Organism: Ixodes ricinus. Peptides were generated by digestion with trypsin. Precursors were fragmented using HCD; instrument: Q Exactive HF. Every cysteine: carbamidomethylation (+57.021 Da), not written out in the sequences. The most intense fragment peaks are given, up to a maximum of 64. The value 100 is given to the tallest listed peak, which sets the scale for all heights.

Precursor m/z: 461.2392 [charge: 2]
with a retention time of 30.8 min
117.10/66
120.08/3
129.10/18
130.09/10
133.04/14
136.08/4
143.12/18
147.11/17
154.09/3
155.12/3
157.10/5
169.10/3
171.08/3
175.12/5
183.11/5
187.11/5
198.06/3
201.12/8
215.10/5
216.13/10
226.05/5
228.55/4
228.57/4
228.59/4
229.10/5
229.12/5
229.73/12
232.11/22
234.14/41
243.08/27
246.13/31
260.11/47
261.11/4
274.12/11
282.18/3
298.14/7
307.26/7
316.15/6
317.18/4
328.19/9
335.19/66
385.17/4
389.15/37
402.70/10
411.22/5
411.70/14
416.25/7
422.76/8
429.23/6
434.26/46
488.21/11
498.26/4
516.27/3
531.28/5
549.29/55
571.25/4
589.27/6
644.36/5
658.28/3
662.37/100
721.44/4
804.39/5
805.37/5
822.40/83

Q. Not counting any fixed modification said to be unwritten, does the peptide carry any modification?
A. No modifications to list.

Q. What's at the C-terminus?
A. K (lysine).

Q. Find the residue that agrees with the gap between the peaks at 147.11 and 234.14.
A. The spacing comes out at 87.03. That corresponds to serine (S), residue mass 87.03.

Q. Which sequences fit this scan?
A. VCLDVTSK (firm)

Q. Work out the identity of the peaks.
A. 147.11 -> y1, 234.14 -> y2, 335.19 -> y3, 434.26 -> y4, 549.29 -> y5, 662.37 -> y6, 822.40 -> y7, 411.70 -> y7^2, 260.11 -> b2, 488.21 -> b4, 129.10 -> y1-18, 130.09 -> y1-17, 216.13 -> y2-18, 317.18 -> y3-18, 416.25 -> y4-18, 531.28 -> y5-18, 644.36 -> y6-18, 804.39 -> y7-18, 805.37 -> y7-17, 402.70 -> y7-18^2, 232.11 -> a2, 183.11 -> int(VT-18), 187.11 -> int(DV-28), 201.12 -> int(VT), 215.10 -> int(DV), 229.12 -> int(LD), 246.13 -> int(CL-28), 274.12 -> int(CL), 298.14 -> int(DVT-18), 316.15 -> int(DVT), 328.19 -> int(LDV), 389.15 -> int(CLD), 429.23 -> int(LDVT), 133.04 -> Imm-C(cam)

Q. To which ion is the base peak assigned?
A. m/z 662.37: y6, the last 6 residues (LDVTSK), charge 1+.

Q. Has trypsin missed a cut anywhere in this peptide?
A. Zero missed sites.

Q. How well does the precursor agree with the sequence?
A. theoretical_mz=461.2391; error=+0.1 ppm.

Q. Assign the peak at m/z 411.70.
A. m/z 411.70 = y7^2; the last 7 residues (CLDVTSK), charge 2+.